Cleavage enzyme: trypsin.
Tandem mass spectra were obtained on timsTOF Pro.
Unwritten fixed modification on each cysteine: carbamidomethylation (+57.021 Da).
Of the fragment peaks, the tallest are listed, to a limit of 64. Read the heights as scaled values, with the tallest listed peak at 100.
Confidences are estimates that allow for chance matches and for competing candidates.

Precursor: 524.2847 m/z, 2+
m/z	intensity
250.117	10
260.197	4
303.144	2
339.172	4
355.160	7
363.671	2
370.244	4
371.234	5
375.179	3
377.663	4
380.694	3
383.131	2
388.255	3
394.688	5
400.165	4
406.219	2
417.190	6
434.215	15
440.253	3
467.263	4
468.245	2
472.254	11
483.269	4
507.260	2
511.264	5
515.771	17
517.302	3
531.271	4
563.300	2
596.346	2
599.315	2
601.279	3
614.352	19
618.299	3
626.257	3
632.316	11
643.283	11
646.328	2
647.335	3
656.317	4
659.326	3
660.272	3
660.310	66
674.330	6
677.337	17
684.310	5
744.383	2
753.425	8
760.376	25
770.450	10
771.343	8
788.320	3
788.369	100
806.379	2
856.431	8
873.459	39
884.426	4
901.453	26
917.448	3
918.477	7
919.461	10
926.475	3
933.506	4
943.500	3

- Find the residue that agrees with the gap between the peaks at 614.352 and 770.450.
  Gap of 156.098 observed, consistent with residue mass 156.101 for arginine (R).

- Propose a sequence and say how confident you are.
  NYRPEQIK - confident, 99%

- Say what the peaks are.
  - 250.12: a2
- 260.20: y2
- 355.16: PEQ internal
- 370.24: y3-H2O
- 388.26: y3
- 394.69: b6^2
- 406.22: a3
- 417.19: b3-NH3
- 434.22: b3
- 467.26: y7^2
- 468.25: PEQI internal
- 511.26: RPEQ internal
- 515.77: parent-NH3^2
- 517.30: y4
- 531.27: b4
- 596.35: y5-H2O
- 614.35: y5
- 632.32: a5
- 643.28: b5-NH3
- 660.31: b5
- 753.43: y6-NH3
- 760.38: a6
- 770.45: y6
- 771.34: b6-NH3
- 788.37: b6
- 873.46: a7
- 884.43: b7-NH3
- 901.45: b7